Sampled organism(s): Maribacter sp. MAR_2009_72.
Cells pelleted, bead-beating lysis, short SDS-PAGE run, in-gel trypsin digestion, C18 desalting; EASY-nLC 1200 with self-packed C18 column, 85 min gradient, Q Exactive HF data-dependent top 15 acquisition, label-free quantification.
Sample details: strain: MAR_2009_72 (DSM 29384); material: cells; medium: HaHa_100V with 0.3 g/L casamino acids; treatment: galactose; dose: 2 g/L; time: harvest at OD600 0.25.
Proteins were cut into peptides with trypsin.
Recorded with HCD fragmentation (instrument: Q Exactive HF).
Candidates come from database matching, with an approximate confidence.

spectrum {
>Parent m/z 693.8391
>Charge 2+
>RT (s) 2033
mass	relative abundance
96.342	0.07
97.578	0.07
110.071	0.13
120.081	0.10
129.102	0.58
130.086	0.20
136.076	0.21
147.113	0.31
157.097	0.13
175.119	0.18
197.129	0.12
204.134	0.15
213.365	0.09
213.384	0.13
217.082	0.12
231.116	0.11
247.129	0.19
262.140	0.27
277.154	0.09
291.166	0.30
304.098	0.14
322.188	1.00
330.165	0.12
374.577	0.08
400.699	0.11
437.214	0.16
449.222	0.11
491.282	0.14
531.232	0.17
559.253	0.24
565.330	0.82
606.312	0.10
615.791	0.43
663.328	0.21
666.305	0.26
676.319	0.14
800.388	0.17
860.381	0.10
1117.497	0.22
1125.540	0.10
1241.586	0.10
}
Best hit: GVLGMEHGN[Deamidated]SISGK [99%]
Modifications: deamidation on N9
Bonds covered: 9 of 13
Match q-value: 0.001
Measured neutral mass: 1385.664 Da
Peak labels:
ion	m/z
a2	129.102
y12^2	615.791
y1	147.113
y3	291.166
y11^2	559.253
y11	1117.497
y7	663.328
y1-NH3	130.086
y8	800.388
y2	204.134
y5	491.282
H immonium	110.071
b2	157.097
y8^2	400.699
y6	606.312